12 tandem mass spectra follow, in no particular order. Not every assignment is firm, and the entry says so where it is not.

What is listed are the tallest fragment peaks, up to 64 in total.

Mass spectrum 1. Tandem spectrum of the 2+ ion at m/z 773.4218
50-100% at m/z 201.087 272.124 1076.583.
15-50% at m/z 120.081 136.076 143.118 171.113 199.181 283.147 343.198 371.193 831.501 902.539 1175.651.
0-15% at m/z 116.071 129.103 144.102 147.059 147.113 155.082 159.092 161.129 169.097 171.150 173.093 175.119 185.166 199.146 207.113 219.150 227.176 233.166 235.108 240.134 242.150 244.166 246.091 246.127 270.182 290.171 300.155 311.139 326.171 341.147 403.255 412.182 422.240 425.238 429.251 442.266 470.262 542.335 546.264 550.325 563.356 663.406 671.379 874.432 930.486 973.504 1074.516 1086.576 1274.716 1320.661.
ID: AEAVVC[+71.0371]APALFLE[+14.0157]K
Est. probability: 35%
Also possible: something else (confidence 65%)
Marked peaks:
ion	m/z
b3	272.124
b2	201.087
y9	1076.583
y7	831.501
y10	1175.651
b4	371.193
y8	902.539
a4	343.198
internal AV-CO	143.118
imm F	120.081
internal AV	171.113
a2	173.093
y4	550.325
internal EAV	300.155
internal APA	240.134
y1-H2O	129.103
internal VV-CO	171.150
internal PALF	429.251
internal AP	169.097
y3	403.255
internal VV	199.146
internal AVV	270.182
y1	147.113
internal PALFL	542.335
internal C[+71.0371]A	246.091
a5	442.266
b5	470.262
y2	290.171
y5	663.406
y11	1274.716

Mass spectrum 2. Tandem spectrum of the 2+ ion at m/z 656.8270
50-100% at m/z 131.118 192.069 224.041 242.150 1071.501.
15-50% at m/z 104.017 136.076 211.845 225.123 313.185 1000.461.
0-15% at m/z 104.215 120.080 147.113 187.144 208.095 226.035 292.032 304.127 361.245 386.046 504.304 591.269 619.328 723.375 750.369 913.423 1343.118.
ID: LQASYMDE[Methyl]TLK
Est. probability: 85%
Also possible: something else (confidence 15%)
Formula: C57H93N13O20S | Protein match: Acetyl-coenzyme A carboxylase carboxyl transferase subunit alpha (accA, O34847)
Marked peaks:
ion	m/z
b2	242.150
y9	1071.501
b2-NH3	225.123
imm Y	136.076
y8	1000.461
b3	313.185
y4	504.304
y5	619.328
y6	750.369
y3	361.245
y7	913.423
y1	147.113

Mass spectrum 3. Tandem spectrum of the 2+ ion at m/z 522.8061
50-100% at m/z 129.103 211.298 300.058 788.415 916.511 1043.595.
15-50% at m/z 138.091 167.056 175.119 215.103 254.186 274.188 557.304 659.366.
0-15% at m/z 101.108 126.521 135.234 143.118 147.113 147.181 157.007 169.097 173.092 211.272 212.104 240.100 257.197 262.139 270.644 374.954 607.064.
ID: KKEE[Methyl]IEVR
Est. probability: 45%
Also possible: KKEEIE[Methyl]VR (confidence 45%); something else (confidence 10%)
Same sequence; the site is what is uncertain.
Protein match: Chaperone protein DnaK (dnaK, P17820)
Marked peaks (best match):
ion	m/z
y6	788.415
y7	916.511
y2	274.188
y1	175.119
a1	101.108
b2	257.197

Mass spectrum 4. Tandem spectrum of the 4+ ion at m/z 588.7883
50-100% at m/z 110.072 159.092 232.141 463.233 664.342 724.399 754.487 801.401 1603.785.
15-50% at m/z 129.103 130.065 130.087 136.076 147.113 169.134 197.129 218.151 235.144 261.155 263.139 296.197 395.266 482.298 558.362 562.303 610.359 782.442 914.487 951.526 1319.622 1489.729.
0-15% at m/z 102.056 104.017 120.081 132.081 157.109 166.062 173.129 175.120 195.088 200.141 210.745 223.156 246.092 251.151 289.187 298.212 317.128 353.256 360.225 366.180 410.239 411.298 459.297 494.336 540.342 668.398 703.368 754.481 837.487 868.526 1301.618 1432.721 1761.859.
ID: RHGLDNYRGYSLGN[+0.9840]WVC[+71.0371]AAK
Est. probability: 70%
Also possible: RHGLDNYRGYSLGNWVC[+71.0371]AAK at M+1 (confidence 15%); something else (confidence 15%)
The extra dalton could be deamidation or an isotope peak.
Protein match: Lysozyme C (LYZ, P00698)
Marked peaks (best match):
ion	m/z
imm W	159.092
imm H	110.072
y4	463.233
y1-H2O	129.103
imm Y	136.076
y5	562.303
y1	147.113
b13	1489.729
b11	1319.622
y1-NH3	130.087
y2	218.151
b11-H2O	1301.618
y3	289.187
b12	1432.721
internal C[+71.0371]AA	317.128
y2-H2O	200.141
y6-NH3 2+	366.180

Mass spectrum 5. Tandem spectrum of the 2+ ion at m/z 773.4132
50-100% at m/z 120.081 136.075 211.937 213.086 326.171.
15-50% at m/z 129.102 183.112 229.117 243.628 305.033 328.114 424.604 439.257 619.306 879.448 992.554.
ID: IDPDILFISANE[Methyl]GK
Est. probability: 35%
Also possible: something else (confidence 65%)
Marked peaks:
ion	m/z
imm F	120.081
internal DP	213.086
b3	326.171
y1-H2O	129.102
y8	879.448
y9	992.554
y6	619.306
internal PDIL	439.257
b2	229.117
internal DPD	328.114

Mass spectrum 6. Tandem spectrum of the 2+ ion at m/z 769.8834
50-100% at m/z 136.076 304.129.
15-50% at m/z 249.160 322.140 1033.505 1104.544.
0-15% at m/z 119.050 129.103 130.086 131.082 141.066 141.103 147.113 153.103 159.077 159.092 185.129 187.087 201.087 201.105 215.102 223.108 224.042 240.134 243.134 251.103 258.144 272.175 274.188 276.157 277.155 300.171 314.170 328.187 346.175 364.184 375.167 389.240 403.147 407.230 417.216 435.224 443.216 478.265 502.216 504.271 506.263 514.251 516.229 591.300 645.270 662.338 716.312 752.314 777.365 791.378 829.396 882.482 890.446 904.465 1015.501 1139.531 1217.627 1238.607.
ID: ASYIAE[Methyl]LDASDIEK
Est. probability: 55%
Also possible: ASYIAELD[Methyl]ASDIEK (confidence 30%)
Same sequence; the site is what is uncertain.
Protein match: Glutamine--fructose-6-phosphate aminotransferase [isomerizing] (glmS, P0CI73)
Marked peaks (best match):
ion	m/z
imm Y	136.076
b3-H2O	304.129
y10	1104.544
y9	1033.505
b3	322.140
internal YI-CO	249.160
y8	890.446
y6	662.338
y7	777.365
y5	591.300
y11	1217.627
b4	435.224
y3	389.240
y1	147.113
a4	407.230
y4	504.271
internal YI	277.155
y2	276.157
b4-H2O	417.216
y2-H2O	258.144
internal SY	251.103
y1-H2O	129.103
internal IA	185.129
internal AE[Methyl]	215.102
y9-H2O	1015.501
b2	159.077
b5	506.263
internal IE	243.134
internal IAE[Methyl]	328.187
a2	131.082
internal AE[Methyl]LD	443.216
a5	478.265
y1-NH3	130.086
b2-H2O	141.066
internal SY-CO	223.108

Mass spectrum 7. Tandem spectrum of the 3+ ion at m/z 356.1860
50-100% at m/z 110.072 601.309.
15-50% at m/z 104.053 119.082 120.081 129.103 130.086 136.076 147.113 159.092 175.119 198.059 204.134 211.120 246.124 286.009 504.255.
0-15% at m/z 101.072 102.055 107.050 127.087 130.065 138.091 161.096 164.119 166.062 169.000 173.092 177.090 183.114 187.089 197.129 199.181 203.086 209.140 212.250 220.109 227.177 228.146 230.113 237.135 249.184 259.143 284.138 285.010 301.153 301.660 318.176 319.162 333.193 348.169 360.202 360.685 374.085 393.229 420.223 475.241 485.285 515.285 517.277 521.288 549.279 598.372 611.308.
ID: TQVHPWE[Methyl]R
Est. probability: 90%
Also possible: none close
Formula: C48H71N15O13 | Protein match: Glutamine synthetase (glnA, P12425)
Marked peaks:
ion	m/z
imm H	110.072
y4	601.309
y3	504.255
y1	175.119
imm W	159.092
y2	318.176
b2	230.113
y5-H2O 2+	360.685
imm Q	101.072

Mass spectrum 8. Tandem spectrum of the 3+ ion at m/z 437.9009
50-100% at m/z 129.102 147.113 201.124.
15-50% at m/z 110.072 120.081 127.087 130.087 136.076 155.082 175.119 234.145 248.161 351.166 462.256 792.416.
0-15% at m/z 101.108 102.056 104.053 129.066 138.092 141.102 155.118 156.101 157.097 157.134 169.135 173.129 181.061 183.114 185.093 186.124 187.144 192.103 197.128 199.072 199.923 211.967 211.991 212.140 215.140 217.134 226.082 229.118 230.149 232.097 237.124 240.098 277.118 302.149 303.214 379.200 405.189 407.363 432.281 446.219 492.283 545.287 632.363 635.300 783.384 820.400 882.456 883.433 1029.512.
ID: KGPFVD[Dehydrated]GHLMTK
Est. probability: 85%
Also possible: something else (confidence 15%)
Formula: C60H94N16O15S | Protein match: Small ribosomal subunit protein uS19 (rpsS, P21476)
Marked peaks:
ion	m/z
y1-H2O	129.102
y1	147.113
y1-NH3	130.087
imm H	110.072
y2	248.161
imm F	120.081
a8	792.416
y3	379.200
b8	820.400
y9	1029.512
imm M	104.053
y4	492.283
b2	186.124
internal D[Dehydrated]GHL	405.189
y8	882.456
y2-H2O	230.149
y7	783.384
a1	101.108
internal GPF	302.149

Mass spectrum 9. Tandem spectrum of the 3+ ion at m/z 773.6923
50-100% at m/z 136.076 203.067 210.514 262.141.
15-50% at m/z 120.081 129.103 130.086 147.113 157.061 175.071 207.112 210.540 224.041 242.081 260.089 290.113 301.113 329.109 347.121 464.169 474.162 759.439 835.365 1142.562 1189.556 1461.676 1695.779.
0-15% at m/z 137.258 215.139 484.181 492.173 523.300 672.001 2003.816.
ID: SDGSYISFDENAC[+71.0371]VIIRDDK at M+1
Est. probability: 90%
Also possible: none close
Protein match: Large ribosomal subunit protein uL14 (rplN, P12875)
Marked peaks:
ion	m/z
b2	203.067
imm Y	136.076
y2	262.141
imm F	120.081
b3	260.089
b4-H2O	329.109
y6	759.439
b3-H2O	242.081
a2	175.071
y14	1695.779
b4	347.121
y1	147.113
y1-H2O	129.103
y1-NH3	130.086
y12	1461.676
b5-H2O	492.173

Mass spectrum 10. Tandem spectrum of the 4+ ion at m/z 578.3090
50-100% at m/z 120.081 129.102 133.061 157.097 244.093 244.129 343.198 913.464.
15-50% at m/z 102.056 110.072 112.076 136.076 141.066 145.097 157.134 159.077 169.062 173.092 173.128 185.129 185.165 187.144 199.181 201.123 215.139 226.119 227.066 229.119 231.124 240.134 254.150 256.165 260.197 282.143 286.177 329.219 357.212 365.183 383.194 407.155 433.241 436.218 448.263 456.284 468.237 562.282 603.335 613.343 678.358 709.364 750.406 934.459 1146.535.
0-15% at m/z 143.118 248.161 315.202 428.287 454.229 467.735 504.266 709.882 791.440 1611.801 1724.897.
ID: EGLTAIISIKHPDPQFEGQTK at M+1
Est. probability: 90%
Also possible: none close
Formula: C103H165N27O33 | Protein match: DNA gyrase subunit B (gyrB, P05652)
Marked peaks:
ion	m/z
y1-H2O	129.102
imm F	120.081
internal GLTA	343.198
y6	709.364
internal SIK	329.219
y8	934.459
y4	433.241
b4-H2O	383.194
imm H	110.072
y10	1146.535
b2-H2O	169.062
b3-H2O	282.143
y5	562.282
y8 2+ isotope	468.237
internal LTA	286.177
a1	102.056
y16 3+	613.343
a2	159.077
y8 2+	467.735
y14	1611.801
y2	248.161
y15	1724.897
b5-H2O	454.229

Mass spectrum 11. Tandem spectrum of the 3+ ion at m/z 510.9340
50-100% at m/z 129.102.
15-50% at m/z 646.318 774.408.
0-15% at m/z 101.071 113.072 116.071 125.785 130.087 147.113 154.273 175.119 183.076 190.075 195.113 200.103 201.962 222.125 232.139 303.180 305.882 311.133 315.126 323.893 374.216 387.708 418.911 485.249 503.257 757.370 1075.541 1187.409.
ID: KQAQDSVKE[Methyl]EAQR
Est. probability: 90%
Also possible: none close
Formula: C62H107N21O24 | Protein match: Small ribosomal subunit protein uS2 (rpsB, P21464)
Marked peaks:
ion	m/z
y5	646.318
y6	774.408
y1	175.119
y4	503.257
y3	374.216
imm Q	101.071
y4-H2O	485.249
y9	1075.541
y6 2+	387.708
b7	757.370
y2	303.180

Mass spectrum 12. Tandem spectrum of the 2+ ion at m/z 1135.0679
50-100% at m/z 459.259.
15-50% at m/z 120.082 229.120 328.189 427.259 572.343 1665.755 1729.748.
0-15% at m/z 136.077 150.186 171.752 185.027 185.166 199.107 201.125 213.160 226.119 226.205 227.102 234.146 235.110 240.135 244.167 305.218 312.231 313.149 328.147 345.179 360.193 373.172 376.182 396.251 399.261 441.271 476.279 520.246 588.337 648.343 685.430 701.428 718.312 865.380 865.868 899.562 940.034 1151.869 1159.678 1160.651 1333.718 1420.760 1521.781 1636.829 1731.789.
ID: LDFSGLDTSC[+71.0371]PYTLLLPQSK
Est. probability: 90%
Also possible: none close
Protein match: Uncharacterized aromatic compound monooxygenase YhjG (yhjG, O07561)
Marked peaks:
ion	m/z
y4	459.259
b2	229.120
y5	572.343
imm F	120.082
y10	1159.678
internal PQ	226.119
a2	201.125
y6	685.430
internal SGLD	373.172
y2	234.146
y14	1636.829
y11	1333.718
internal PYTLLL	701.428
b5	520.246
y12	1420.760
y3-NH3	345.179
internal FS	235.110
y8	899.562
imm Y	136.077

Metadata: Source organism: Bacillus subtilis subsp. subtilis str. 168. Enzymatic digestion was performed using trypsin. MS/MS acquired on Q Exactive.